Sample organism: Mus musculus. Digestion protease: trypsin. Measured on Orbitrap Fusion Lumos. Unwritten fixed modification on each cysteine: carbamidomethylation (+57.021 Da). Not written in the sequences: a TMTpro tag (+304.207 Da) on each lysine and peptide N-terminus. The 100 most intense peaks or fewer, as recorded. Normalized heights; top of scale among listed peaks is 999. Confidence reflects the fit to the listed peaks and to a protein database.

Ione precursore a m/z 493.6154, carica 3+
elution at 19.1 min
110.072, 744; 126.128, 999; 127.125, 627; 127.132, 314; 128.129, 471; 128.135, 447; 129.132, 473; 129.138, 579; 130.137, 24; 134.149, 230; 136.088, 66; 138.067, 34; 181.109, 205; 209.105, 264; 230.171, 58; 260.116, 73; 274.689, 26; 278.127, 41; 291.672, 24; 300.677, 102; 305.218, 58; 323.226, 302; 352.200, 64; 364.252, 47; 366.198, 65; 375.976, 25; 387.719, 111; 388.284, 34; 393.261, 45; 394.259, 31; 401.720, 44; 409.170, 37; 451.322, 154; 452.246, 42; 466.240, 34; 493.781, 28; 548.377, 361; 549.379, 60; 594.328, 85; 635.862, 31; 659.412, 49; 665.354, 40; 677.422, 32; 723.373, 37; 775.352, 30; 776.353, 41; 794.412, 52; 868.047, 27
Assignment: HASMAEPK (0.99)
Elemental formula: C52[13C]14H109N13[15N]4O18S
Calculated monoisotopic mass: 1477.8208 Da
Precursor mass error: +2.4 ppm
Explained intensity: 76%
Source protein: Beta-2-microglobulin (B2m, P01887)
Organism: Mus musculus
Order not shown by the fragments: H1-S3
Interpreted peaks: 451.32 = y(1); 548.38 = y(2); 274.69 = y(2)++; 677.42 = y(3); 300.68 = b(3)++; 366.20 = b(4)++; 401.72 = b(5)++; 466.24 = b(6)++; 659.41 = y(3)-H2O; 291.67 = b(3)-H2O++; 110.07 = H immonium; 305.22 = cleaved tag; 126.13 = reporter ion; 127.13 = reporter ion; 127.13 = reporter ion; 128.13 = reporter ion; 128.14 = reporter ion; 129.13 = reporter ion; 129.14 = reporter ion; 130.14 = reporter ion; 134.15 = reporter ion; 549.38 = y(2) isotope